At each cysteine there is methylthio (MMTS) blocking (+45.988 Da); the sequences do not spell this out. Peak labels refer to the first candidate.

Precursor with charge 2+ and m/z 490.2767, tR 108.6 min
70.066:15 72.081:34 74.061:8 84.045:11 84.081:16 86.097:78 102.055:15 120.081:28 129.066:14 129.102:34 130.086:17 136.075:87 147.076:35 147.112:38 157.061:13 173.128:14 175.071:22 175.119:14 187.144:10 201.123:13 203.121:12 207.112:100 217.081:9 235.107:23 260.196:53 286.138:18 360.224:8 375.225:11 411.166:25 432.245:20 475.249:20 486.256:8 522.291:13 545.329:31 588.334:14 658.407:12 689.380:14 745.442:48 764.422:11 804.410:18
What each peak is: y1 +K at 147.112, y2 +I at 260.196, y3 +D at 375.225, y4 +G at 432.245, y5 +L at 545.329, y6 +I at 658.407, y7 +S at 745.442, b2 +AY at 235.107, y1-H2O at 129.102, y1-NH3 at 130.086, a2 at 207.112, internal-SI-CO at 173.128, internal-SI at 201.123, internal-LGD at 286.138, immonium K-NH3 at 84.081, immonium L/I at 86.097, immonium Y at 136.075
ID: AYSILGDIK (99%)
Theoretical neutral mass: 978.5386 Da
Error: +0.3 ppm
Explained intensity: 62%
Bond coverage: 7 of 8
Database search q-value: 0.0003

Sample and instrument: Origin (species): Saccharomyces cerevisiae. Sample details: material: whole cell lysate, affinity pulldown eluate; medium: YPD; time: mid-exponential phase. Proteolysis was carried out with trypsin. The instrument used was Q Exactive.